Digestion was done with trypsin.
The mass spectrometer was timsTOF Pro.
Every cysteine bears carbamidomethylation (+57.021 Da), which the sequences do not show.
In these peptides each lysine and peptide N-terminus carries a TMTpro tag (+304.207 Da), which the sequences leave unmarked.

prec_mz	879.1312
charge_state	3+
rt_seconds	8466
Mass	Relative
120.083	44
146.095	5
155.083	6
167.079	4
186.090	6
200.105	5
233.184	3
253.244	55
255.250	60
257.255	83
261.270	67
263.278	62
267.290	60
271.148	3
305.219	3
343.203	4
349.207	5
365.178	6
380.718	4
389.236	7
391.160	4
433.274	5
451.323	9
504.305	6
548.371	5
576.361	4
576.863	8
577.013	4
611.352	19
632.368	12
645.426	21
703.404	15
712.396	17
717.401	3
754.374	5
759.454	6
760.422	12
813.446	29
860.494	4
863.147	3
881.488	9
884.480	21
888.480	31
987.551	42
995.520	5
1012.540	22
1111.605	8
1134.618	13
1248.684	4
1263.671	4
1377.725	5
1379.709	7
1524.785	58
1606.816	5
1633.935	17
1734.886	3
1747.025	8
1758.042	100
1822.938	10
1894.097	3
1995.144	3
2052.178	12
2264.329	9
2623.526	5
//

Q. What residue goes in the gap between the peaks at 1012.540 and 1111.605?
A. Between the peaks lies a gap of 99.065, matching valine (V), for which the residue mass is 99.068.

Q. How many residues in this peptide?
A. Length: 18 residues.

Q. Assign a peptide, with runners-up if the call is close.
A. QAQAGQVFENFVQATTCK
Conf.: almost certain
Other contenders: none in contention

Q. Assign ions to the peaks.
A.
y1 451.323
y2 611.352
y3 712.396
y4 813.446
y5 884.480
y6 1012.540
y7 1111.605
b1 433.274
b2 504.305
b3 632.368
b4 703.404
b5 760.422
b6 888.480
b7 987.551
b8 1134.618
b9 1263.671
b10 1377.725
b11 1524.785
b14 1822.938
y6-NH3 995.520
b12-NH3 1606.816
b13-NH3 1734.886
a6 860.494
internal FEN 391.160
immonium F 120.083
Probably mixed in: GSASLKPPTADLFTGVLPNNYNPPK (4+, m/z 878.50): y2 548.371, y3 645.426, b11 1633.935, b12 1747.025, b13 1894.097, b14 1995.144